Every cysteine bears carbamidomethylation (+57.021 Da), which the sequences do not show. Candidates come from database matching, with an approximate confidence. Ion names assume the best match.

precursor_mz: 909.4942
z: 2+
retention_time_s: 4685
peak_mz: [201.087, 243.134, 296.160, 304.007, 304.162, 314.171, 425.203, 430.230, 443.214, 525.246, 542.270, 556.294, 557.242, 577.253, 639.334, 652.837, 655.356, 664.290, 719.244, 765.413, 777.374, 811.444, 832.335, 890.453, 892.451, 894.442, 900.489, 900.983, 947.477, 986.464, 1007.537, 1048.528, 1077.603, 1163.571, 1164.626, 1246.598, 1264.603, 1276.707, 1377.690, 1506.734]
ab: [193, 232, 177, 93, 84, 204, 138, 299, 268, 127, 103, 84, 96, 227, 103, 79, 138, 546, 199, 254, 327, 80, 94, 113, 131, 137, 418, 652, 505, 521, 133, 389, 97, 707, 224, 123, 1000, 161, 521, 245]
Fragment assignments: 765.413 (y7) | 894.442 (y8) | 1007.537 (y9) | 1276.707 (y12) | 542.270 (b4) | 655.356 (b5) | 811.444 (b7) | 525.246 (b4-NH3) | 900.489 (precursor-H2O^2) | 900.983 (precursor-NH3^2)
ID: QLYHLGVIEPYSGLTK
Est. probability: 90%
Modified residues: none
Molecular formula: C85H132N20O24
Theoretical neutral mass: 1816.9723 Da
Precursor error: +0.8 ppm
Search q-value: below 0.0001
Precursor neutral mass: 1816.974 Da
Order taken from the database: Q1-H4, G6-V7, P10-K16
Likely co-fragmented peptide: EALELTDTGLLSGSEER, charge 2, m/z 910.45; its peaks: 201.087 (b2) | 304.162 (y2) | 314.171 (b3) | 443.214 (b4) | 556.294 (b5) | 577.253 (y5) | 664.290 (y6) | 777.374 (y7) | 890.453 (y8) | 947.477 (y9) | 1048.528 (y10) | 1264.603 (y12) | 1377.690 (y13)

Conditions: Sample from Bos taurus. Sample conditions: material: hypothalamic arcuate nucleus. Proteins were cut into peptides with trypsin. The fragmentation method was HCD, and the measurements were made on Q Exactive HF.